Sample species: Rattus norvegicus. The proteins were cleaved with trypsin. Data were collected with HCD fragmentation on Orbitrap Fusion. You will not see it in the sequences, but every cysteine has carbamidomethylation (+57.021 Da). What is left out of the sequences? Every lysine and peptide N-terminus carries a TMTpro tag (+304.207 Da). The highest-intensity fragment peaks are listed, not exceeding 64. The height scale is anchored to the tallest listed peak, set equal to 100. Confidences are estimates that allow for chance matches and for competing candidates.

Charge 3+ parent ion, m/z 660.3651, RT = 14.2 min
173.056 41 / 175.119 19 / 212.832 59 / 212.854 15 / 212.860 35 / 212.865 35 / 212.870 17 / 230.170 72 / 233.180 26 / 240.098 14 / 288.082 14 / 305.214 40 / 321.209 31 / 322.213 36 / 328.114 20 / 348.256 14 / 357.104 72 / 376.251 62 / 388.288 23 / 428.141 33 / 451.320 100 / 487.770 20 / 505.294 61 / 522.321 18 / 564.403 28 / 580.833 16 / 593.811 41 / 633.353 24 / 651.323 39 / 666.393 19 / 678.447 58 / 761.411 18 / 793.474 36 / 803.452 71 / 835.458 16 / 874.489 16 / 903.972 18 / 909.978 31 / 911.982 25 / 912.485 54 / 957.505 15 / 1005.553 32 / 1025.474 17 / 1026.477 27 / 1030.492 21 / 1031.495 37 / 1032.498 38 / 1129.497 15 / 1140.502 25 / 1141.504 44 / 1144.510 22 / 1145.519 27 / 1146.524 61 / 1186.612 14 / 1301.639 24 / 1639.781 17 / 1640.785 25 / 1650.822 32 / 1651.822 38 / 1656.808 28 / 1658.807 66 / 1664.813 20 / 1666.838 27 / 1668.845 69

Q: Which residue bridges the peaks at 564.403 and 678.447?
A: The step is 114.044; asparagine (N) has residue mass 114.043 and matches it.

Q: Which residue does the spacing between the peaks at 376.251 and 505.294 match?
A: For a gap of 129.043, the match is glutamate (E), with residue mass 129.043.

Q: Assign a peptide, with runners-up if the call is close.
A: AEQQGRPDDNLK [secure]

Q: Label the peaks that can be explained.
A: 305.214 is whole tag | 328.114 is int. PDD | 348.256 is a1 | 376.251 is b1 | 451.320 is y1 | 487.770 is b6²⁺ | 505.294 is b2 | 564.403 is y2 | 593.811 is b8²⁺ | 633.353 is b3 | 651.323 is b9²⁺ | 678.447 is y3 | 761.411 is b4 | 793.474 is y4 | 957.505 is b6-NH3 | 1005.553 is y6 | 1186.612 is b8 | 1301.639 is b9

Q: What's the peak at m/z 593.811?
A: The peak at m/z 593.811 is assigned to b8²⁺, which represents the first 8 residues (AEQQGRPD), charge 2+.